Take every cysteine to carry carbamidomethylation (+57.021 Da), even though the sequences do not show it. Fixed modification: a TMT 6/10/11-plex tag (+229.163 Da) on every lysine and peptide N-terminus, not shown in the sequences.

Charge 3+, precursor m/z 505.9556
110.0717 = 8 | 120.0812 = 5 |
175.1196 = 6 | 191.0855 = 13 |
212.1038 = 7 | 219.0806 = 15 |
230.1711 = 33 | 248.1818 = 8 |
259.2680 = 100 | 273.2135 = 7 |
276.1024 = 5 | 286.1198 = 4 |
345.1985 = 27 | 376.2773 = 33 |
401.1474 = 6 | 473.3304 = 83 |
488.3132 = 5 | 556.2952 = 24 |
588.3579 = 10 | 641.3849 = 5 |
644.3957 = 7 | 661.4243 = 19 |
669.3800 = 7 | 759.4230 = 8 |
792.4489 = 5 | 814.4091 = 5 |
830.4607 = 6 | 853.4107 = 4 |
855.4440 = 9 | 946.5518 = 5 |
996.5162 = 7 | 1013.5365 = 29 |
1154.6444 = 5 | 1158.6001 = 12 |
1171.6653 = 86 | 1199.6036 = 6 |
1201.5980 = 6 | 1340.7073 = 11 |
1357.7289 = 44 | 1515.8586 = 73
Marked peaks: [(376.2773, "y1 +K"), (661.4243, "y3 +RE"), (1171.6653, "y8"), (345.1985, "b1 +D"), (556.2952, "b3 +PN"), (669.3800, "b4 +L"), (855.4440, "b6 +AD"), (644.3957, "y3-NH3"), (759.4230, "y4-NH3"), (830.4607, "y5-NH3"), (1154.6444, "y8-NH3"), (641.3849, "a4"), (1515.8586, "parent"), (230.1711, "whole tag")]
Interpretation: DPNLADREK (very high)
PTMs: only the fixed ones; Molecular formula: C59[13C]8H112N16[15N]2O21; Calculated monoisotopic mass: 1514.8459 Da; Intensity explained: 45%; Backbone bonds with an ion: 5 of 8; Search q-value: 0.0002; Taxon: Bacillus subtilis; Observed mass: 1514.845 Da

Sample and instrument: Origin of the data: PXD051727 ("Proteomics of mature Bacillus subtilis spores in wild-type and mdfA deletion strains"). In terms of species, the sample is from Bacillus subtilis PY79. Recorded for this sample: strain: PY79; material: mature spores; extract: high pH reversed-phase peptide fraction; fraction: 1. enzyme=trypsin. Measurements were performed with Orbitrap Fusion as the instrument.